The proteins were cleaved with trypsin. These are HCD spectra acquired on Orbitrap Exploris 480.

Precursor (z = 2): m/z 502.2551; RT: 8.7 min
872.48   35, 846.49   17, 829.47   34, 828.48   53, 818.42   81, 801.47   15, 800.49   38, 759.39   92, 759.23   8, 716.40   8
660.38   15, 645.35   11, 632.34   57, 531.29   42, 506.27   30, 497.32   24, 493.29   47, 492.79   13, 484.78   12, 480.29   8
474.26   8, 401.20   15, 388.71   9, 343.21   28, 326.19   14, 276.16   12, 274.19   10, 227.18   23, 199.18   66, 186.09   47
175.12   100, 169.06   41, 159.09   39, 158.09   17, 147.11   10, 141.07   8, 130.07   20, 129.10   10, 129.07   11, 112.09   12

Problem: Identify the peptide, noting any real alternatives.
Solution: GQWTGNNVK
Certainty: 99%

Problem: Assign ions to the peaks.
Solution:
y1-H2O	129.10
y1	147.11
a2	158.09
immonium W	159.09
b2-NH3	169.06
b2	186.09
y7-NH3++	401.20
y5	531.29
y6	632.34
y7	818.42

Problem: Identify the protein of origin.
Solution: Antirepressor regulating drug resistance protein (DEACI_0897, A0A8S0Y225), residues 416 to 424.

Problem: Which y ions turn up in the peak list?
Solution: y1, y5, y6 and y7.

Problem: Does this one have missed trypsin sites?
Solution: None were missed.

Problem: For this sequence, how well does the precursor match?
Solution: By calculation the m/z is 502.2514, which means an error of +7.3 ppm.